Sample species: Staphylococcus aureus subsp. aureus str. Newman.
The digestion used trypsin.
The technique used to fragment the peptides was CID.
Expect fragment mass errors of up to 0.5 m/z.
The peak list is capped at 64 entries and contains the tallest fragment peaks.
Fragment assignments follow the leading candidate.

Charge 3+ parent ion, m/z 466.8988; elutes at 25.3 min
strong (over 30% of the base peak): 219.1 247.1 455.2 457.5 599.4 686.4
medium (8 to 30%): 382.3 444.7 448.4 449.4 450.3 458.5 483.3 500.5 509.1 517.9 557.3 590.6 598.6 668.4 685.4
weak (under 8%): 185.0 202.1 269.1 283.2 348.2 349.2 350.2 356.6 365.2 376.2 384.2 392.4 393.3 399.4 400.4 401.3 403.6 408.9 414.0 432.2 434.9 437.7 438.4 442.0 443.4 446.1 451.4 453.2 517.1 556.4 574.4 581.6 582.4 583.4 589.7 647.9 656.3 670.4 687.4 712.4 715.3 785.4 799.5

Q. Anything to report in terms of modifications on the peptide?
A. Yes. On the peptide: a heavy SILAC label on K4 and a heavy SILAC label on K12.

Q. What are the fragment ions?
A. 202.1: b2; 269.1: y2; 382.3: y3; 483.3: y4; 500.5: b9-H2O++; 517.9: y9++; 590.6: y10-H2O++; 599.4: y10++; 712.4: y6

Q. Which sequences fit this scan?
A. {"SNYK[+8.0142]DANDTINK[+8.0142]": 0.99}

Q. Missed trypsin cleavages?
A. It has none.

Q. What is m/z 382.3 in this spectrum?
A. You are looking at y3 at m/z 382.3, which corresponds to the last 3 residues (INK), charge 1+.